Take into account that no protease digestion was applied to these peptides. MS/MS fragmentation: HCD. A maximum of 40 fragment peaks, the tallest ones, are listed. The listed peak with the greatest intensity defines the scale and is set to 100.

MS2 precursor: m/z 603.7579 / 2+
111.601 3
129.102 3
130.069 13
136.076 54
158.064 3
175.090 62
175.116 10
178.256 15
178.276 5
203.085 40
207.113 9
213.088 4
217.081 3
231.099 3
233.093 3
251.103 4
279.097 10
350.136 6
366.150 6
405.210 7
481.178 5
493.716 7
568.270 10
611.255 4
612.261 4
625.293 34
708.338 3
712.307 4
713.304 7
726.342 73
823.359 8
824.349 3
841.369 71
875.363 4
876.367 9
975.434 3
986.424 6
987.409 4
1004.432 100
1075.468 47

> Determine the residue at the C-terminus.
The residue is arginine (R).

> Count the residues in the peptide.
The peptide is 10 residues long.

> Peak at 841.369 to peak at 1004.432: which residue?
The match is tyrosine (Y): gap 163.063, residue mass 163.063.

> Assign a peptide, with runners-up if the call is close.
MAYDTGYTER [confident]

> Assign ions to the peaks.
175.116,y1
405.210,y3
568.270,y4
625.293,y5
726.342,y6
841.369,y7
1004.432,y8
1075.468,y9
203.085,b2
366.150,b3
481.178,b4
708.338,y6-18
823.359,y7-18
824.349,y7-17
986.424,y8-18
987.409,y8-17
493.716,y8-18^2+
175.090,a2
213.088,int TE-18
217.081,int DT
231.099,int TE
251.103,int YD-28
279.097,int YD
350.136,int AYD
136.076,imm Y

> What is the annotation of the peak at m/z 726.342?
m/z 726.342 corresponds to y6, i.e. the last 6 residues (TGYTER), charge 1+.

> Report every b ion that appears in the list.
b2, b3 and b4.

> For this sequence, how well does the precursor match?
Taking 603.7584 as the calculated m/z, the error equals -0.9 ppm.